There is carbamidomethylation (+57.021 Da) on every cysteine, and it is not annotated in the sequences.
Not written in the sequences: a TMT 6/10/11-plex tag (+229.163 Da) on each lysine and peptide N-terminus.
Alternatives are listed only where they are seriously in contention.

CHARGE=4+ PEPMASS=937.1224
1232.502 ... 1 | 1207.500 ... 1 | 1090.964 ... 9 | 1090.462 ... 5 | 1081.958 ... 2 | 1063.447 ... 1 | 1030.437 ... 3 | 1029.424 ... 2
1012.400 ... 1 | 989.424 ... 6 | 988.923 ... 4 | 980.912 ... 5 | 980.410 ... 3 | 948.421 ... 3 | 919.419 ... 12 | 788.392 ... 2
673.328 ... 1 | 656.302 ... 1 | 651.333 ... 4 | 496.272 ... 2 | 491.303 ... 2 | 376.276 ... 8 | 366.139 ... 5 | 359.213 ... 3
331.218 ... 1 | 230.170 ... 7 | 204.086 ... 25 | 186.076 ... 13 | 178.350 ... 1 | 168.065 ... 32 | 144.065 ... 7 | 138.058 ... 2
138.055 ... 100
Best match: EHCNGSDCHCDK with an N-glycan of about 1769 Da, composition not settled 0.90
Peaks accounted for: {"138.055": "HexNAc fragment oxonium", "168.065": "HexNAc-2H2O oxonium", "204.086": "HexNAc oxonium", "186.076": "HexNAc-H2O oxonium", "1090.964": "Y1++ M+1", "376.276": "y1+", "144.065": "HexNAc fragment oxonium", "230.170": "intact tag", "989.424": "Y0++ M+1", "366.139": "HexHexNAc oxonium", "1090.462": "Y1++", "651.333": "y3+", "988.923": "Y0++", "948.421": "y5+", "359.213": "b1+", "496.272": "b2+", "491.303": "y2+", "788.392": "y4+", "1029.424": "b7+", "1207.500": "y8+", "1012.400": "b7-NH3+", "656.302": "b3+", "331.218": "a1+", "1063.447": "y6+"}

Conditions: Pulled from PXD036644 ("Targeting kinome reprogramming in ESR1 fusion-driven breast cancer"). Organisms in this study: Homo sapiens and Mus musculus. Experimental condition: material: patient-derived xenograft tumor; clinical group: ER-positive breast cancer; fraction: 04. Cleavage enzyme: trypsin. The measurements used LTQ Orbitrap as the mass spectrometer and HCD for fragmentation.